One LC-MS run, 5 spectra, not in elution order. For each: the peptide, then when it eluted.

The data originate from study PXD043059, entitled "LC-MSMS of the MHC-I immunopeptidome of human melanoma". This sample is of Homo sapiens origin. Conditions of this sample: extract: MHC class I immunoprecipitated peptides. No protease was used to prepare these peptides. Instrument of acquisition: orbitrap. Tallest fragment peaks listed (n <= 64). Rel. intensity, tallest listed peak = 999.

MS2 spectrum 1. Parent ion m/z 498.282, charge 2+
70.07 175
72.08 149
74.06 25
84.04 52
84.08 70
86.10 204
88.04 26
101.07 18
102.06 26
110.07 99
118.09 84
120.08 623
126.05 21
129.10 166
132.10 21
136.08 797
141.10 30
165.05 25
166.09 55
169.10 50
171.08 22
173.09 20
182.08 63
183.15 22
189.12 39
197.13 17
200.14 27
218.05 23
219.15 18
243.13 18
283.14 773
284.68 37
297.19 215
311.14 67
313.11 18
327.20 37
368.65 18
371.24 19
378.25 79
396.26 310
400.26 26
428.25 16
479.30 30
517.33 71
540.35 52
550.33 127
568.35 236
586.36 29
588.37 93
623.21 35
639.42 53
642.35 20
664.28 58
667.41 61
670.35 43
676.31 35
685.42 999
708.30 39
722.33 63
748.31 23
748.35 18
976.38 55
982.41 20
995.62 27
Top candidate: FYPAKVTAV
Confidence: high
Other possibilities: none close
Peak annotations: 70.07 -> immonium P | 72.08 -> immonium V | 74.06 -> immonium T | 84.08 -> immonium K-NH3 | 118.09 -> y1 | 120.08 -> immonium F | 136.08 -> immonium Y | 141.10 -> int(PA-CO) | 169.10 -> int(PA) | 173.09 -> int(TA) | 189.12 -> y2 | 200.14 -> int(AK) | 283.14 -> a2 | 297.19 -> int(PAK) | 311.14 -> b2 | 396.26 -> int(PAKV) | 400.26 -> int(AKVT) | 517.33 -> y5 | 568.35 -> int(PAKVTA) | 588.37 -> y6 | 667.41 -> y7-H2O | 685.42 -> y7
Recorded at 62.9 min

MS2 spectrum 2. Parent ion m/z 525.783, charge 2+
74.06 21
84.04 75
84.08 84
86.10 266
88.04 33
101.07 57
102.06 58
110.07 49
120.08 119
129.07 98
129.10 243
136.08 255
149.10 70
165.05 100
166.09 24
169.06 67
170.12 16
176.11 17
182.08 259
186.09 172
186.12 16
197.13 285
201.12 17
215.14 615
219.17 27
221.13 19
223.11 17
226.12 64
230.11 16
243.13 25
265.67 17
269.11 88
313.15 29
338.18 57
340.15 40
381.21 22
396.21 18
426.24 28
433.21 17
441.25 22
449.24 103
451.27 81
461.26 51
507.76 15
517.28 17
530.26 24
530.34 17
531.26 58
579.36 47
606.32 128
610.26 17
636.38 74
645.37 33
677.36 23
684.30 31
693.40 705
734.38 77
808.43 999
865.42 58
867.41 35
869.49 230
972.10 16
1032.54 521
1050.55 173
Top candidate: EIDGGKLRY
Confidence: high
Other possibilities: none close
Peak annotations: 84.04 -> immonium E-H2O | 84.08 -> immonium K-NH3 | 86.10 -> immonium L/I | 88.04 -> immonium D | 102.06 -> a1 | 136.08 -> immonium Y | 182.08 -> y1 | 186.12 -> int(GK) | 215.14 -> a2 | 243.13 -> b2 | 338.18 -> y2 | 340.15 -> b3-H2O | 396.21 -> y7-NH3 2+ | 426.24 -> b8-H2O 2+ | 451.27 -> y3 | 461.26 -> y8 2+ | 579.36 -> y4 | 636.38 -> y5 | 693.40 -> y6 | 808.43 -> y7 | 869.49 -> b8 | 1050.55 -> precursor
Recorded at 45.6 min

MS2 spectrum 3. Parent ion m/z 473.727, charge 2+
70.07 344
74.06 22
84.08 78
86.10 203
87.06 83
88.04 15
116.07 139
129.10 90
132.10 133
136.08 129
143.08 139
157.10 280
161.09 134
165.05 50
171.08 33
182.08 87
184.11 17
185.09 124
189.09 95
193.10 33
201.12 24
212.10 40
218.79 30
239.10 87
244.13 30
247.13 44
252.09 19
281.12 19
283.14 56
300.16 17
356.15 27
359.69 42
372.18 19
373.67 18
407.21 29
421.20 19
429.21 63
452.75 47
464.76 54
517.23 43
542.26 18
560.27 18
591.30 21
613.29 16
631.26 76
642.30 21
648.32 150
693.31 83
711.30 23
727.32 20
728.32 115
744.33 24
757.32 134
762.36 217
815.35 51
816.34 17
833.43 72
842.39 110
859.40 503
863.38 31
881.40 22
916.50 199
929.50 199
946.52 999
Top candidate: SPNGKESDL
Confidence: high
Other possibilities: none close
Peak annotations: 70.07 -> immonium P | 84.08 -> immonium K-NH3 | 86.10 -> immonium L/I | 87.06 -> immonium N | 88.04 -> immonium D | 132.10 -> y1 | 157.10 -> a2 | 185.09 -> b2 | 247.13 -> y2 | 281.12 -> b3-H2O | 300.16 -> int(NGK) | 356.15 -> b4 | 421.20 -> y8-H2O 2+ | 429.21 -> int(NGKE) | 591.30 -> y5 | 613.29 -> b6 | 648.32 -> y6 | 762.36 -> y7 | 815.35 -> b8 | 842.39 -> y8-NH3 | 859.40 -> y8
Recorded at 26.4 min

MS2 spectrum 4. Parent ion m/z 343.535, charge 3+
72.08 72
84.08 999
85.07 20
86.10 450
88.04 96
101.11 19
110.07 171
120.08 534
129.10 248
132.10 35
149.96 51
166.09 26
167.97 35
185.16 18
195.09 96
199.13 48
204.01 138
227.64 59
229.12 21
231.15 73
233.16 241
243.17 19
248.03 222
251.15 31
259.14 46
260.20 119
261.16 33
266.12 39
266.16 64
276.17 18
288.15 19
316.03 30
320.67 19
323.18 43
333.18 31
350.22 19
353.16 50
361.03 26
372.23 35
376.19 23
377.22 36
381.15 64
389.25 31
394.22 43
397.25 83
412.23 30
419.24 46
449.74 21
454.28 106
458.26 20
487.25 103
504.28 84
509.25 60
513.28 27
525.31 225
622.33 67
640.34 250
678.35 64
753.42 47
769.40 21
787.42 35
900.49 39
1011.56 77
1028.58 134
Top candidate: KFLDAGHKL
Confidence: high
Other possibilities: none close
Peak annotations: 84.08 -> immonium K-NH3 | 86.10 -> immonium L/I | 88.04 -> immonium D | 101.11 -> a1 | 110.07 -> immonium H | 120.08 -> immonium F | 132.10 -> y1 | 195.09 -> int(GH) | 199.13 -> y3 2+ | 227.64 -> y4 2+ | 229.12 -> int(LD) | 233.16 -> int(FL-CO) | 243.17 -> y2-NH3 | 259.14 -> b2-NH3 | 260.20 -> y2 | 261.16 -> int(FL) | 266.12 -> int(AGH) | 266.16 -> int(HK) | 276.17 -> b2 | 320.67 -> y6 2+ | 323.18 -> int(GHK) | 372.23 -> b3-NH3 | 376.19 -> int(FLD) | 377.22 -> y7 2+ | 381.15 -> int(DAGH) | 389.25 -> b3 | 394.22 -> int(AGHK) | 397.25 -> y3 | 454.28 -> y4 | 487.25 -> b4-NH3 | 504.28 -> b4 | 525.31 -> y5 | 622.33 -> y6-H2O | 640.34 -> y6 | 753.42 -> y7 | 769.40 -> b7 | 900.49 -> y8 | 1028.58 -> precursor
Recorded at 43.7 min

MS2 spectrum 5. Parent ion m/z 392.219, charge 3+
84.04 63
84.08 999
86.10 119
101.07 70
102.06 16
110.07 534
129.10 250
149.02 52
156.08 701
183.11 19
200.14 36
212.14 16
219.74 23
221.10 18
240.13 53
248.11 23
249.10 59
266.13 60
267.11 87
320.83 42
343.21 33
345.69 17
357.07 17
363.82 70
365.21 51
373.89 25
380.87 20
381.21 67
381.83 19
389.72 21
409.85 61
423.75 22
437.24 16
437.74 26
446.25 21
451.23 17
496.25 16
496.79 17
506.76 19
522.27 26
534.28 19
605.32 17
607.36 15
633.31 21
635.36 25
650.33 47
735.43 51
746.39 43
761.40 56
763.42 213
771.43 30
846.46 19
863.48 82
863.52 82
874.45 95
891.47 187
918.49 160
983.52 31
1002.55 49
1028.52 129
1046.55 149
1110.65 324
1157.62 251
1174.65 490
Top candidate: KQVERHIQH
Confidence: high
Other possibilities: none close
Peak annotations: 84.04 -> immonium E-H2O | 84.08 -> immonium K-NH3 | 86.10 -> immonium L/I | 101.07 -> immonium Q | 102.06 -> immonium E | 110.07 -> immonium H | 156.08 -> y1 | 240.13 -> b2-NH3 | 266.13 -> y2-H2O | 267.11 -> y2-NH3 | 345.69 -> y5 2+ | 381.21 -> b6-NH3 2+ | 389.72 -> b6 2+ | 451.23 -> y7-NH3 2+ | 522.27 -> int(VERH) | 534.28 -> y4 | 761.40 -> b6-NH3 | 918.49 -> y7 | 1002.55 -> b8-NH3 | 1046.55 -> y8 | 1174.65 -> precursor
Recorded at 11.1 min